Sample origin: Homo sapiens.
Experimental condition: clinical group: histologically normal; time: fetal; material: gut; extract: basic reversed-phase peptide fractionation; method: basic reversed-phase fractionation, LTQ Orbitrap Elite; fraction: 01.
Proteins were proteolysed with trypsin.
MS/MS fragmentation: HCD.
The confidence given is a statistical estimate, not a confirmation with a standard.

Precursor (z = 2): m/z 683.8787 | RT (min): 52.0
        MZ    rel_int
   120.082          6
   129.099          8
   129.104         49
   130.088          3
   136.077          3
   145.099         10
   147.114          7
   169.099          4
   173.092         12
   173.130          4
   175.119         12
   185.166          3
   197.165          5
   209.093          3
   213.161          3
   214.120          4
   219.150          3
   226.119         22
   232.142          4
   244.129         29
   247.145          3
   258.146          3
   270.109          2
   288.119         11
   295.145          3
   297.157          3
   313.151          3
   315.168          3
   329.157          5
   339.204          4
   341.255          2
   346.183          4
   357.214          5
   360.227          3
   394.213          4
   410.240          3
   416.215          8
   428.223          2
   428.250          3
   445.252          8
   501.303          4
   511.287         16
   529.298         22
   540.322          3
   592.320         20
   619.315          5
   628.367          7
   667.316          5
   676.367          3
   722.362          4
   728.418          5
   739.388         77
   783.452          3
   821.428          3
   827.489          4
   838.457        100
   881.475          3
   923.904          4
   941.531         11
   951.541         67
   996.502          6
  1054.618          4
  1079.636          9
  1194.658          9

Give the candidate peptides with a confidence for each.
TADKLVFFVNGR
Match probability: 99%

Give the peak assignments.
120.082 immonium F, 145.099 a2, 173.092 b2, 175.119 y1, 185.166 int LV-CO, 213.161 int LV, 214.120 int VN, 219.150 int VF-CO, 232.142 y2, 244.129 int DK, 247.145 int VF, 270.109 b3-H2O, 288.119 b3, 295.145 int FF, 315.168 int ADK, 329.157 y3-NH3, 341.255 int KLV, 346.183 y3, 357.214 int DKL, 360.227 int LVF, 394.213 int VFF, 416.215 b4, 428.223 y4-NH3, 428.250 int ADKL, 445.252 y4, 501.303 a5, 511.287 b9++, 529.298 b5, 540.322 y9++, 592.320 y5, 628.367 b6, 722.362 y6-NH3, 739.388 y6, 821.428 y7-NH3, 838.457 y7, 951.541 y8, 1079.636 y9, 1194.658 y10

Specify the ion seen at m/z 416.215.
At m/z 416.215: b4, corresponding to the first 4 residues (TADK), charge 1+.

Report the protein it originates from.
Xanthine dehydrogenase/oxidase (XDH, P47989), residues 2 to 13.